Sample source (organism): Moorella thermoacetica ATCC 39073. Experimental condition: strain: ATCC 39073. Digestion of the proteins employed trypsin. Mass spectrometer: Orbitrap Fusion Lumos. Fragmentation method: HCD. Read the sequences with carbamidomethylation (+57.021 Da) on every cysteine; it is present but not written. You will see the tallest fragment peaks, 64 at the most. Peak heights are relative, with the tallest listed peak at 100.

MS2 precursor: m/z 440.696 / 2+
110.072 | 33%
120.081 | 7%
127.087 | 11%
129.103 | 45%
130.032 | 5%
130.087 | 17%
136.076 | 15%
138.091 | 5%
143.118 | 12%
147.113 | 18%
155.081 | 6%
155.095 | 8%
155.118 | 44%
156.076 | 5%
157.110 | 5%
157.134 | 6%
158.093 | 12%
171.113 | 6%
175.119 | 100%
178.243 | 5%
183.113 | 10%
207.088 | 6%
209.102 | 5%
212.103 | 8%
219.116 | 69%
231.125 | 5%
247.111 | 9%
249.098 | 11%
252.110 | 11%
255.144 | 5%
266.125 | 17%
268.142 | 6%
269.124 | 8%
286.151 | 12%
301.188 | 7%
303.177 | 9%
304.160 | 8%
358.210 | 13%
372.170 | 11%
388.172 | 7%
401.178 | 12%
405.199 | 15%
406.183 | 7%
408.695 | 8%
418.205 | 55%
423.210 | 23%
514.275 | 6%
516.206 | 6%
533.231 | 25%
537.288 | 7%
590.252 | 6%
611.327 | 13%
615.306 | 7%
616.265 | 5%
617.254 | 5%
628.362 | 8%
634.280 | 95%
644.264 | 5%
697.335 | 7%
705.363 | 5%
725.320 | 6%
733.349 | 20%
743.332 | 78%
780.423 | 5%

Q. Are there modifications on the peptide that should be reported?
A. Yes: oxidation on M1.

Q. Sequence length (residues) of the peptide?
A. A total of 7 residues.

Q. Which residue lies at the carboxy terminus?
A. R, arginine.

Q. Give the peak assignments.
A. 175.119: y1, 634.280: y5, 219.116: a2, 418.205: y3, 533.231: y4, 733.349: y6, 158.093: y1-NH3, 286.151: y2-H2O, 401.178: y3-NH3, 183.113: b2-CH4SO, 247.111: b2, 408.695: prec-CH4SO++, 304.160: y2, 516.206: y4-NH3, 157.110: y1-H2O, 617.254: y5-NH3, 616.265: y5-H2O

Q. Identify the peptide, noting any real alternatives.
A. M(ox)VTDNER, firm, 99%

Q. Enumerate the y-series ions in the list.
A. y1, y2, y3, y4, y5 and y6.